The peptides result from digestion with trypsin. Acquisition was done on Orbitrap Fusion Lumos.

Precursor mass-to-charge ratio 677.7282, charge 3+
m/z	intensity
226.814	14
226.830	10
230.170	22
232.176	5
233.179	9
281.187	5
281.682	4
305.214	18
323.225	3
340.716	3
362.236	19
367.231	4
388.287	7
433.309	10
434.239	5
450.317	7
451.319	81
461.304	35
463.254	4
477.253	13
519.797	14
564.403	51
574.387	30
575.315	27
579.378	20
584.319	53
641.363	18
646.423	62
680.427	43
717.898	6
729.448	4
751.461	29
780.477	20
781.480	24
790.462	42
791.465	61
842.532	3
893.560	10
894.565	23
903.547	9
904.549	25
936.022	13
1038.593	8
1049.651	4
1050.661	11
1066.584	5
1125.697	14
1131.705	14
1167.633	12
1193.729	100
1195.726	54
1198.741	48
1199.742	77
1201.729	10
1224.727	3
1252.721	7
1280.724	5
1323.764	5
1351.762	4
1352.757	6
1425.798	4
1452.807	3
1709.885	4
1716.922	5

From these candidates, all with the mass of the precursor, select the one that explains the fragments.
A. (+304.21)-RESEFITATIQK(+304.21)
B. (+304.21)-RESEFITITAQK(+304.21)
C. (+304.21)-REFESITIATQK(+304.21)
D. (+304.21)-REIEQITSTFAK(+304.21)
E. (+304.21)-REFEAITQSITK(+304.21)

The answer is C, (+304.21)-REFESITIATQK(+304.21). The matched b and y ions number 7 for A, 9 for B, 12 for C, 1 for D and 1 for E.

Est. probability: 99%
Labelled peaks:
281.682  y2-NH3(2+)
305.214  whole tag
340.716  y3(2+)
367.231  y4-H2O(2+)
433.309  y1-H2O
451.319  y1
477.253  b5(2+)
575.315  b7-H2O(2+)
579.378  y2
584.319  b7(2+)
680.427  y3
717.898  b10-H2O(2+)
751.461  y4
1038.593  a6
1066.584  b6
1167.633  b7
1252.721  a8
1280.724  b8
1323.764  a9
1351.762  b9
1352.757  b9 13C
1452.807  b10
Probably co-isolated: (+304.21)-GVITDIK(+304.21) [z=2] - b2 461.304, y2 564.403, b3 574.387, y4 780.477, b5 790.462, y5 893.560, b6 903.547